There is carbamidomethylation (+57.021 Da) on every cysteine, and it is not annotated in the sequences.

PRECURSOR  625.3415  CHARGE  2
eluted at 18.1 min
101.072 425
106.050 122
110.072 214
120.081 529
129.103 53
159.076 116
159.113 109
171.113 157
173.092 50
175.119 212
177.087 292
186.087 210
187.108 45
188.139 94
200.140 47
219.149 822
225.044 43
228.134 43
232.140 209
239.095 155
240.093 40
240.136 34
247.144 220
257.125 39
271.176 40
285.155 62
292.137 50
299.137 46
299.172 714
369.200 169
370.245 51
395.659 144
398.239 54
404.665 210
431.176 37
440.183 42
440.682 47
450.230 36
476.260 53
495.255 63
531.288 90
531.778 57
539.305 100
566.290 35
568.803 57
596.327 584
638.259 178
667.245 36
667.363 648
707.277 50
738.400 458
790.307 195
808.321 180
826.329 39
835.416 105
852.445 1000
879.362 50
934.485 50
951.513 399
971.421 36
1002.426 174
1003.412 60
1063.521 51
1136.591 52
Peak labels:
101.07	imm(Q)
110.07	imm(H)
171.11	b2
175.12	y1
186.09	internal GQ
200.14	internal QV-28
228.13	internal QV
232.14	y2
257.13	internal NAA
271.18	a3
285.16	internal GQV
299.17	b3
369.20	y3
370.25	a4
398.24	b4
476.26	y10^2+
495.26	b5-17
531.78	y11-17^2+
539.31	y5
566.29	b6-17
568.80	y12^2+
596.33	y6
667.36	y7
738.40	y8
835.42	y9-17
852.45	y9
934.49	y10-17
951.51	y10
1136.59	y12
Top candidate: IGQVNAAGGIHGR
Confidence: 0.99
Molecular formula: C52H88N20O16
Calculated mass: 1248.6687 Da
Mass error: -0.2 ppm
Intensity explained: 58%
Cleavages seen: 11 of 12
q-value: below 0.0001
Protein match: Leu/Ile/Val-binding protein (LIV-BP) (FRAAL3554, Q0RJW3)
Location: 33-45
Precursor neutral mass: 1248.668 Da
Order not fixed by the main ion series: G9-I10

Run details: Sample organism: Frankia alni ACN14a. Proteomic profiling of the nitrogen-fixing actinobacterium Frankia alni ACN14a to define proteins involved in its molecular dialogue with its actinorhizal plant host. The sample: strain: ACN14a. Digestion: trypsin. Analysis was carried out on Q Exactive.